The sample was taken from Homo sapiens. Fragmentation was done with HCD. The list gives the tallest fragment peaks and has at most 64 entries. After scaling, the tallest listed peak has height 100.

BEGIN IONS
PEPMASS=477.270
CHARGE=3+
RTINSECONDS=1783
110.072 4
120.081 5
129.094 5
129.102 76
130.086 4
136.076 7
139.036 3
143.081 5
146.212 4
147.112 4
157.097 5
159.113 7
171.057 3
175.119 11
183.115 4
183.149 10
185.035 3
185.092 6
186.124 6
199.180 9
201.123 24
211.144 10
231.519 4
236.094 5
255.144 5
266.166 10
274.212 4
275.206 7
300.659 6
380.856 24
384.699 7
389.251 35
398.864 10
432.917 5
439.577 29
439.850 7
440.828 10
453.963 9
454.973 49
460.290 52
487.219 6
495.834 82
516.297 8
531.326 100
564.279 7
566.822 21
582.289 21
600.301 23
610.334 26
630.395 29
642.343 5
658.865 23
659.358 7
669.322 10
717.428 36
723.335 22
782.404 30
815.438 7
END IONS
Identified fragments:
129.102  y1-H2O
130.086  y1-NH3
143.081  internal AA
147.112  y1
157.097  internal PS-CO
183.149  a2
185.092  internal PS
186.124  internal GK
201.123  internal SL
211.144  b2
266.166  y6++
275.206  y2
389.251  y4
439.577  y15+++
460.290  y5
487.219  internal PSTGGS
516.297  y12++
531.326  y6
566.822  y13++
582.289  b7-H2O
600.301  b7
610.334  y14++
630.395  y7
642.343  b15++
658.865  y15++
717.428  y8
782.404  b9-H2O
Peptide call: LPSTGGSLSVAAGGKK, 0.99
Calculated monoisotopic mass: 1428.7936 Da; Share of listed intensity explained: 64%; Bonds covered: 12 of 15; Neutral mass: 1428.788 Da; Order not fixed by the main ion series: G5-S7